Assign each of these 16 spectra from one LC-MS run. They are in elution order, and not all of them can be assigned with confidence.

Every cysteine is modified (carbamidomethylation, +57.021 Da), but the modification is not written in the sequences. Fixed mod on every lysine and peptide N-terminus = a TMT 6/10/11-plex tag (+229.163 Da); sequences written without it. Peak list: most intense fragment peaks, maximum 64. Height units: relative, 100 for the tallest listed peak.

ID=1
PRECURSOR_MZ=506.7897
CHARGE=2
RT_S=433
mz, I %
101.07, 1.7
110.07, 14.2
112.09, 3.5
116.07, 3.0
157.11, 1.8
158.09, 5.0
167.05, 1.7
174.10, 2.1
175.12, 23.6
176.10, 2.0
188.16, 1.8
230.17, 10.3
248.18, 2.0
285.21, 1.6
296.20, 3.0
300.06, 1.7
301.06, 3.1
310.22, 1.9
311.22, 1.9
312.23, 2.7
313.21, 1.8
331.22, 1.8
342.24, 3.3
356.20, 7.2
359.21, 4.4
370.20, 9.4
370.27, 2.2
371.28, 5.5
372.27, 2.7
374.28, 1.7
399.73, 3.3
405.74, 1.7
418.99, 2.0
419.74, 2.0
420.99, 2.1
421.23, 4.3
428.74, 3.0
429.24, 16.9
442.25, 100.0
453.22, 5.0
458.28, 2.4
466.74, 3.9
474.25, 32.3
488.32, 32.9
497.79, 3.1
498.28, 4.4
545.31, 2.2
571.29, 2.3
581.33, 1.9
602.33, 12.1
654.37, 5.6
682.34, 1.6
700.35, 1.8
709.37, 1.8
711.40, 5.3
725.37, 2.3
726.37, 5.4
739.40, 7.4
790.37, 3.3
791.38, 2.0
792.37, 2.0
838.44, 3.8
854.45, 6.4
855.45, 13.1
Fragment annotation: y1 175.12; y6 654.37; b1 359.21; b2 458.28; b3 545.31; b4 602.33; b5 739.40; b5^2+ 370.20; b6^2+ 419.74; y1-18 157.11; y1-17 158.09; a1 331.22; a5 711.40; p-18^2+ 497.79; p-17^2+ 498.28; immonium H 110.07; immonium R-17 112.09; cleaved tag 230.17
Best candidate: EVSGHVR - 0.75

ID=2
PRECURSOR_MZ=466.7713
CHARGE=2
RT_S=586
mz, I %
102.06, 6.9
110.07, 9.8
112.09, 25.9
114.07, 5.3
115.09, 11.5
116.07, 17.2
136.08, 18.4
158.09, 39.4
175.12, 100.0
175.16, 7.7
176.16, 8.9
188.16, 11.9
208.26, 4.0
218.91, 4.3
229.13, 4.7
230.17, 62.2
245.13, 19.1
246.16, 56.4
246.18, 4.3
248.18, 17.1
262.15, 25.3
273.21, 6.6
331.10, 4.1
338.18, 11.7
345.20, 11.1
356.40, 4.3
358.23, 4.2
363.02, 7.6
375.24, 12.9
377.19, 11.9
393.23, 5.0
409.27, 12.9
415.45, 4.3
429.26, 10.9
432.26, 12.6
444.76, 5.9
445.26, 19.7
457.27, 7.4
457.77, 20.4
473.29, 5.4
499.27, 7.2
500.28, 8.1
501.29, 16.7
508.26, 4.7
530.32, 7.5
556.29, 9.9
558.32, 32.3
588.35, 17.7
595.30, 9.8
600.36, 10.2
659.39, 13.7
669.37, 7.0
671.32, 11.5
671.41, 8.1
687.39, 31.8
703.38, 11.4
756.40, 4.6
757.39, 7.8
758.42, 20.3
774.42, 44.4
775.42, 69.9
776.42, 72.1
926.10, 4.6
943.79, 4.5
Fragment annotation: y1 175.12; y2 246.16; y4 432.26; y6 588.35; b1 345.20; b3 501.29; b4 600.36; b5 687.39; b6 758.42; y1-17 158.09; y2-17 229.13; b5-18 669.37; a3 473.29; a5 659.39; p-18^2+ 457.77; immonium R-17 112.09; cleaved tag 230.17
Best candidate: DGVVSAR - 0.50

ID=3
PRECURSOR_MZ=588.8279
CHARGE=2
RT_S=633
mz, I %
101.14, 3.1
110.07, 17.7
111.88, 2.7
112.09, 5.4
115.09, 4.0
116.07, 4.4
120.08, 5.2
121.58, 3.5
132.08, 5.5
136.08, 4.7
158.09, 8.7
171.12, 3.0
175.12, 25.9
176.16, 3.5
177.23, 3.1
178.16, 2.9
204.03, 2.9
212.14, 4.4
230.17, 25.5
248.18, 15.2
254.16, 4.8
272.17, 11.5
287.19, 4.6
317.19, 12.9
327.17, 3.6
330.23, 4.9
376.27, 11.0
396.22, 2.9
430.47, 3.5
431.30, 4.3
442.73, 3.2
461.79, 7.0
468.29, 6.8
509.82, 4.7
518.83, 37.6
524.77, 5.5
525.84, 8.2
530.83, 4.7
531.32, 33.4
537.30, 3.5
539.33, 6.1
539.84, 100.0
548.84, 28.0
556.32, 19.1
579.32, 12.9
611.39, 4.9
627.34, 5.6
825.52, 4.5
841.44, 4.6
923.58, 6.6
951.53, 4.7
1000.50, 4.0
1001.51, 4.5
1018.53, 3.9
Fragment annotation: nothing assigned
Best candidate: unidentified

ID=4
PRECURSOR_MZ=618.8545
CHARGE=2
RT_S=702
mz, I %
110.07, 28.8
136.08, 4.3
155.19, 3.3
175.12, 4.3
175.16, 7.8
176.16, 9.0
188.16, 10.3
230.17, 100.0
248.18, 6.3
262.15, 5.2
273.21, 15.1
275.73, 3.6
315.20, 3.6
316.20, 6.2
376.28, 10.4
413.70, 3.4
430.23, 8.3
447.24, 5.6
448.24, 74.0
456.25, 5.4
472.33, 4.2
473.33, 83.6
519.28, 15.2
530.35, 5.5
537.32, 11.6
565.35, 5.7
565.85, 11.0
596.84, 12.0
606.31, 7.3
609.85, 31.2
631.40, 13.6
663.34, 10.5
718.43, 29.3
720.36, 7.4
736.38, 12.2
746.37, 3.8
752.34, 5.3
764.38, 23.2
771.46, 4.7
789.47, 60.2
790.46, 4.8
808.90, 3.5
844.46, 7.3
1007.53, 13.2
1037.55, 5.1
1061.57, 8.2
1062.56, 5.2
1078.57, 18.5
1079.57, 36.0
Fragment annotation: y1 376.28; y2 473.33; y4 631.40; y4^2+ 316.20; y5 718.43; b3 519.28; b4 606.31; b6 764.38; b6-18 746.37; a6 736.38; p-18^2+ 609.85; cleaved tag 230.17
Best candidate: MASSSAPK - 0.25; or MSASSAPK - 0.10
These differ by one swap of neighbours.

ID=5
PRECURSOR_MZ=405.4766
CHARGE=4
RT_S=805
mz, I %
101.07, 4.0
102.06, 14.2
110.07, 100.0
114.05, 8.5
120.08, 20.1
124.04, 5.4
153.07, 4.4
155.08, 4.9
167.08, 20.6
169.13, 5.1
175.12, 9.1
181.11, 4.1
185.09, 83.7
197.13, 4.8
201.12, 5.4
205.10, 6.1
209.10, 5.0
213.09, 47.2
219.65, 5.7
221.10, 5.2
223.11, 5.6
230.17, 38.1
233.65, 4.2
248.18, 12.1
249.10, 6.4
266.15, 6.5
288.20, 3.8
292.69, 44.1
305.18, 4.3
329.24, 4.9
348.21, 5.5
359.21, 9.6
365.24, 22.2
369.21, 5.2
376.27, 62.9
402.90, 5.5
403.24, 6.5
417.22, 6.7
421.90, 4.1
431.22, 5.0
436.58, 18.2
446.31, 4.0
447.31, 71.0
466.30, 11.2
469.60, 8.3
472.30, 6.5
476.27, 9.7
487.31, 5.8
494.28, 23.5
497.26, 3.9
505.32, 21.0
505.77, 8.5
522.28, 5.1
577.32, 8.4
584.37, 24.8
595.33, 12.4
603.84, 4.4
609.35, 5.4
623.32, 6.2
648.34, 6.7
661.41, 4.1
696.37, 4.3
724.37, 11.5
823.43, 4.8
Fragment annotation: nothing assigned
Best candidate: unidentified

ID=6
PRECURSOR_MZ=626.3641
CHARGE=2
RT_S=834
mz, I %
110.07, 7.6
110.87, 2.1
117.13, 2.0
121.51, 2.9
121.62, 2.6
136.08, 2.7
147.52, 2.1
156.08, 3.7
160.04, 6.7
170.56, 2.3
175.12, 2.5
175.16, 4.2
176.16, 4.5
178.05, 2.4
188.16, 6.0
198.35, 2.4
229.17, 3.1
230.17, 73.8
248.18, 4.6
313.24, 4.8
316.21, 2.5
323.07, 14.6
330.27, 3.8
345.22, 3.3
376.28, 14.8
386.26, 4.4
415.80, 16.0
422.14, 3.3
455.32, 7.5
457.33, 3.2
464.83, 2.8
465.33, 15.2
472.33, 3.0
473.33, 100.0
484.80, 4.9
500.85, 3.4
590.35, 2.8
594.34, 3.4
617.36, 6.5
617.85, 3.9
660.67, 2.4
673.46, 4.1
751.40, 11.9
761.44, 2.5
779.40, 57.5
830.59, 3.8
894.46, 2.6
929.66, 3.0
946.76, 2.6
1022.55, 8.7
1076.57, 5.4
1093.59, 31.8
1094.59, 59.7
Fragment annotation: nothing assigned
Best candidate: unknown

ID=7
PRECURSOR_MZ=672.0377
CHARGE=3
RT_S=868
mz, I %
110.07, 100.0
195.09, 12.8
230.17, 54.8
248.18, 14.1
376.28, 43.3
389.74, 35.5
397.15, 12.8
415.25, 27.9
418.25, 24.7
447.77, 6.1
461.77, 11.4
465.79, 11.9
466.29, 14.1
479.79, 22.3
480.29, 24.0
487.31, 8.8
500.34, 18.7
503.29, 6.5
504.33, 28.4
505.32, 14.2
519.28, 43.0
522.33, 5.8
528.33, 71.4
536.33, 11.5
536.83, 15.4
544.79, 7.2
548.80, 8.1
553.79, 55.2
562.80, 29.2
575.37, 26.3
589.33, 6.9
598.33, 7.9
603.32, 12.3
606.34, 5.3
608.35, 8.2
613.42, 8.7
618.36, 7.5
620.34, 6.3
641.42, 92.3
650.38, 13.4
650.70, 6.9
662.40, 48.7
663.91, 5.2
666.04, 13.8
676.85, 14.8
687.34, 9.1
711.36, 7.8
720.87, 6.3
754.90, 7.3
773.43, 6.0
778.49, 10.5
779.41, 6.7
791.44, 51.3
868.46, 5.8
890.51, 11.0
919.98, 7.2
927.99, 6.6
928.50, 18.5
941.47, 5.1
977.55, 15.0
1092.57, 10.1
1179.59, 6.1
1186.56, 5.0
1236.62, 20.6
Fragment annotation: nothing assigned
Best candidate: none found

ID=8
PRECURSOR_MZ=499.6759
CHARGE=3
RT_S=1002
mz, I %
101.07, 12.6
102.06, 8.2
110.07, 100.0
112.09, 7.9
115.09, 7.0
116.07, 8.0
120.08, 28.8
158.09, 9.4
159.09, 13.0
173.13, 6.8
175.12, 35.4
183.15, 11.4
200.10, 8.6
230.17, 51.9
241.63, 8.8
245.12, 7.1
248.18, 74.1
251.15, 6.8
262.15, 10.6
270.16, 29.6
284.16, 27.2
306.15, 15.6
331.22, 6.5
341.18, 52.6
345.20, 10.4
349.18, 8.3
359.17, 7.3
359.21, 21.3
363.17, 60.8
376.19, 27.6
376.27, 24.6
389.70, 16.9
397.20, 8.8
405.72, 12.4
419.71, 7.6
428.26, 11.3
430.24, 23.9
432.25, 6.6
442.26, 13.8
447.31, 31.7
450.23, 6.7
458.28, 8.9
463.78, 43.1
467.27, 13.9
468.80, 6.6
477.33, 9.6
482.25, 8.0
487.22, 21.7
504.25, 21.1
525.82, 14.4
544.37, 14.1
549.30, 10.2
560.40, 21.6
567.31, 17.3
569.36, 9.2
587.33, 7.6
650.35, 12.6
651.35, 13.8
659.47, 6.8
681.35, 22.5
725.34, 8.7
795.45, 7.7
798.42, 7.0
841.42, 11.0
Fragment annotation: nothing assigned
Best candidate: no confident match

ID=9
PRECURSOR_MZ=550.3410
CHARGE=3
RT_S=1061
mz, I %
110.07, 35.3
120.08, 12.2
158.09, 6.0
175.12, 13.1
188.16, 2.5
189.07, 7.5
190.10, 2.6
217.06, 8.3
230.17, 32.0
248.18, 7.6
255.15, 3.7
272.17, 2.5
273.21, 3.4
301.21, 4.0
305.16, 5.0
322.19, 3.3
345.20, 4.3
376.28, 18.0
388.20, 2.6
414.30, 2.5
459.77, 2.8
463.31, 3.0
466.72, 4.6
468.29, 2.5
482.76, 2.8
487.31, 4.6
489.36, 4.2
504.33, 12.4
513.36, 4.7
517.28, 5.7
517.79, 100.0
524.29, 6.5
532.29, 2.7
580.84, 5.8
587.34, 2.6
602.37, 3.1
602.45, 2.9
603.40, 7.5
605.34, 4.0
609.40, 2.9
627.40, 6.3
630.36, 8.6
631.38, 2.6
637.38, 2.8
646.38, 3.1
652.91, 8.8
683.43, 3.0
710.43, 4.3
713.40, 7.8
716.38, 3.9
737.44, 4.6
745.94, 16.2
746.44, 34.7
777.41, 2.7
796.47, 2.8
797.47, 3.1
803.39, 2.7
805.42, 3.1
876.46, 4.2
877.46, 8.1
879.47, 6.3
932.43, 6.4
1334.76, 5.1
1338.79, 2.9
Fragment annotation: y1 376.28; y2 489.36; y3 602.45; y6^2+ 609.40; y7^2+ 652.91; b1 345.20; b4^2+ 459.77; b5^2+ 524.29; b6^2+ 580.84; b7^2+ 637.38; cleaved tag 230.17
Best candidate: DSKEEILK - 0.85
PTMs: only the fixed ones; Calculated monoisotopic mass: 1648.0016 Da

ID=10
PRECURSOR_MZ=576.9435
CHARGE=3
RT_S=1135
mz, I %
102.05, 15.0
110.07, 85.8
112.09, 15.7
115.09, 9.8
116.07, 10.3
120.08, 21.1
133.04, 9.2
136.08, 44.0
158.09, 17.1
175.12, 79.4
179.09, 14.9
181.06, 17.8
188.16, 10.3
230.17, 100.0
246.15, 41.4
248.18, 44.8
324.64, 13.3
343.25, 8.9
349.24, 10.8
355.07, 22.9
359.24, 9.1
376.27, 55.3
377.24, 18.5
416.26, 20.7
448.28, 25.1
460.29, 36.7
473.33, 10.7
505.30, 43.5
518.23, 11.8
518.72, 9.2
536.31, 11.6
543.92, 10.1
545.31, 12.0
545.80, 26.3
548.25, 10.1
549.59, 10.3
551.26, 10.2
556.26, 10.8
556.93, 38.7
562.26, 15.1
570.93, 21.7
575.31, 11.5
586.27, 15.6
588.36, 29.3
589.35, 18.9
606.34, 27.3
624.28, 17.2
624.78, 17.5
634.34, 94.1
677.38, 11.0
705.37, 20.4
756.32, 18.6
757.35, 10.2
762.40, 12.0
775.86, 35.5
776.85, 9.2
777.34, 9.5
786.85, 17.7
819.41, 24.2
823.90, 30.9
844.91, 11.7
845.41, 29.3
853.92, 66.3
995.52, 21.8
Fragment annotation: nothing assigned
Best candidate: unassigned

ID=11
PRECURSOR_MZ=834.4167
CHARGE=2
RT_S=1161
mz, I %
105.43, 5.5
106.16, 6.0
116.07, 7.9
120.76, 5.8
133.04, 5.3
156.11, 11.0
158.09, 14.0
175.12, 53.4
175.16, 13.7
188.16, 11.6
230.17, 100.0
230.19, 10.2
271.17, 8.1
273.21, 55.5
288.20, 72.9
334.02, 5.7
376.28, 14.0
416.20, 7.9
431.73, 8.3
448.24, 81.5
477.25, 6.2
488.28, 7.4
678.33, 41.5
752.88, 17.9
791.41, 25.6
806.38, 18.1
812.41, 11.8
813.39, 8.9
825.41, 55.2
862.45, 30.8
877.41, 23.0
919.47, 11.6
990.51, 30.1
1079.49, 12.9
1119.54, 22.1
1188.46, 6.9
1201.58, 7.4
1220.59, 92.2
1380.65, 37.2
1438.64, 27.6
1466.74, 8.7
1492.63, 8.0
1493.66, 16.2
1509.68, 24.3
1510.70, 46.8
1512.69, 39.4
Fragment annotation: nothing assigned
Best candidate: no confident match

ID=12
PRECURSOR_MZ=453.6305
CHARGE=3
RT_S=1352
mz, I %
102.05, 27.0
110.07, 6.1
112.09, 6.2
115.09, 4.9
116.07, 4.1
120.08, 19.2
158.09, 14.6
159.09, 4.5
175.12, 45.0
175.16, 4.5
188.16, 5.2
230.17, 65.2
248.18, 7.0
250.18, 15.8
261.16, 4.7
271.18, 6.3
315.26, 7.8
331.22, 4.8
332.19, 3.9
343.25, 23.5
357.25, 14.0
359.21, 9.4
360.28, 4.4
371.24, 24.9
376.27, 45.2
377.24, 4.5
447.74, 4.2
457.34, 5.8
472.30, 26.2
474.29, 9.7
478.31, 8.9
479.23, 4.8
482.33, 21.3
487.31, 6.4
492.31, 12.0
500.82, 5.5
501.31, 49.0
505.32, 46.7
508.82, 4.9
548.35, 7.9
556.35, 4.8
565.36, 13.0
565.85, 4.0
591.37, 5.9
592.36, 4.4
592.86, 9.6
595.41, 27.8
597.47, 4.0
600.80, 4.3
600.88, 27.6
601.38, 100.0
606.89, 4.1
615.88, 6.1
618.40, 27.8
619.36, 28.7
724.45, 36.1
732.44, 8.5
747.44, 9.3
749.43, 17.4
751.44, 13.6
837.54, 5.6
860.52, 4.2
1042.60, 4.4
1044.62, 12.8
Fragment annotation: y1 376.27; y2 505.32; y3 618.40; y4 747.44; y5 860.52; y6^2+ 508.82; b1 343.25; b2^2+ 250.18; b4^2+ 371.24; b6^2+ 492.31; y2-18 487.31; y3-17 601.38; b2-17 482.33; b3-17 595.41; b4-17 724.45; b5-17 837.54; a1 315.26; immonium E 102.05; immonium R-17 112.09; cleaved tag 230.17
Best candidate: LRIEIEK - 0.45; or IRLELEK - 0.45
I/L variants: identical fragment masses.

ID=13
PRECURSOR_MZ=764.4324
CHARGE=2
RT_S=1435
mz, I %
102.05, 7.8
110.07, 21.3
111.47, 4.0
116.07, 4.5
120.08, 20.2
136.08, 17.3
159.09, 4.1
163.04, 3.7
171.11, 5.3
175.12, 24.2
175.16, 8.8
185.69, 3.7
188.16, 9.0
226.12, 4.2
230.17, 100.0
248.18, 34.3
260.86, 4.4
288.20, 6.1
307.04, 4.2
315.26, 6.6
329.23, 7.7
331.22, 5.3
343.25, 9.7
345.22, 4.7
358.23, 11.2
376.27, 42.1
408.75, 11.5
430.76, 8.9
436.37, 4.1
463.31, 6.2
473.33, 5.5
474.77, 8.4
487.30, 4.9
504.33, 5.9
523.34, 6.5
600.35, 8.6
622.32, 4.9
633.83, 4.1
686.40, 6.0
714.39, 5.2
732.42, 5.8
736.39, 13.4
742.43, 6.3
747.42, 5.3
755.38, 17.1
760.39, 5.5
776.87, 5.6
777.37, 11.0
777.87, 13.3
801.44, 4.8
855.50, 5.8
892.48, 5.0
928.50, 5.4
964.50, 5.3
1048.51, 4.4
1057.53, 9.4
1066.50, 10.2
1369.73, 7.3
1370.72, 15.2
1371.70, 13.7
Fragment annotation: y1 376.27; y2 504.33; y5 928.50; b1 358.23; b3 600.35; y2-17 487.30; immonium E 102.05; immonium F 120.08; immonium Y 136.08; cleaved tag 230.17
Best candidate: QLENYFQK - 0.85
PTMs: only the fixed ones; Calculated monoisotopic mass: 1526.8499 Da

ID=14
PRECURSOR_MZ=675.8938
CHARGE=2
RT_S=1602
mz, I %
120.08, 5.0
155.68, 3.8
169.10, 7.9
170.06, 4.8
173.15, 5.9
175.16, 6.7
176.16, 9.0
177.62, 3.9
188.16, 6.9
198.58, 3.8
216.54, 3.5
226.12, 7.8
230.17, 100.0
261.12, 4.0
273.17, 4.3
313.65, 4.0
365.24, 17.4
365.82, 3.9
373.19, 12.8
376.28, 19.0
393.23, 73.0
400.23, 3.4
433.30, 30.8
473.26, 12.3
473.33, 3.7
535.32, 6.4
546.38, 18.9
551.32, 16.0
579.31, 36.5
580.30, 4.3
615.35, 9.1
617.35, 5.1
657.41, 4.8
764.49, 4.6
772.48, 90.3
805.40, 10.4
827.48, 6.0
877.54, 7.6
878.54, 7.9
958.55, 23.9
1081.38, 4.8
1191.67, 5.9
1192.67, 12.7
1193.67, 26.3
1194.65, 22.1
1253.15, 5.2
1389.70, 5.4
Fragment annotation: y1 376.28; y2 433.30; y3 546.38; y5 772.48; y6 958.55; b1 393.23; b2 579.31; b4 805.40; y4-18 657.41; a1 365.24; a2 551.32; cleaved tag 230.17
Best candidate: YWPEIGK - 0.80

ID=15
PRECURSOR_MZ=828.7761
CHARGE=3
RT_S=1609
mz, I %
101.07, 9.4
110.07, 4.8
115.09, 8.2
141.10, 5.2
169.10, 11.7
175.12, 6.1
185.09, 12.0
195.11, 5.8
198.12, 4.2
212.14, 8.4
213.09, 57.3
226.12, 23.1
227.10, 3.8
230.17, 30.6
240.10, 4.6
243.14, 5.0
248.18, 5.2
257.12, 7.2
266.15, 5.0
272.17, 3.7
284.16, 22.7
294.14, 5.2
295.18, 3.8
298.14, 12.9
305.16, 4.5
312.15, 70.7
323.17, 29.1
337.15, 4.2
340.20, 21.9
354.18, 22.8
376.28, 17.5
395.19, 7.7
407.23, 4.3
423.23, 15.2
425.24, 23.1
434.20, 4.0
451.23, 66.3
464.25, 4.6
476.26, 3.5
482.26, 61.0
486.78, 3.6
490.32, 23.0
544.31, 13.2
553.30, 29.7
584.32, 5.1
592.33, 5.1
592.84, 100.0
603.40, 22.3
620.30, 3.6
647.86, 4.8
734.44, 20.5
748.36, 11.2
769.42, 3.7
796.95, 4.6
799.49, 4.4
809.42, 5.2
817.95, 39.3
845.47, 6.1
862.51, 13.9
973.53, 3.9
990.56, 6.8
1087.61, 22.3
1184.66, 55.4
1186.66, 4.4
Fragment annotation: nothing assigned
Best candidate: no confident match

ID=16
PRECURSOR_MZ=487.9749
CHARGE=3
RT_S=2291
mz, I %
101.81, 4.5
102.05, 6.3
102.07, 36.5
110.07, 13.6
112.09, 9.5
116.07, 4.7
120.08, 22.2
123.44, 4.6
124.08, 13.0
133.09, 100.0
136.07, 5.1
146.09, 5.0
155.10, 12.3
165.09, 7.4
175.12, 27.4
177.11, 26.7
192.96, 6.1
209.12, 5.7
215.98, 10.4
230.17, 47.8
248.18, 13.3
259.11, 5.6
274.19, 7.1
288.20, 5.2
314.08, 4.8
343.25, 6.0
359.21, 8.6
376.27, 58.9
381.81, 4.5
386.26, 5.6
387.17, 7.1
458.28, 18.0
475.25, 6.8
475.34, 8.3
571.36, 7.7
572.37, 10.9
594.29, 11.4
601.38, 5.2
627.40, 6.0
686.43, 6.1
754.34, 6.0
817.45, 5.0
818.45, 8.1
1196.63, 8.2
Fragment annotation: nothing assigned
Best candidate: unassigned

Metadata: The biological source of the sample is Gallus gallus. Conditions of this sample: strain: specific-pathogen-free chicken; material: bursa of Fabricius; fraction: 8. The digest was prepared with trypsin. Which instrument and fragmentation? Q Exactive Plus and HCD.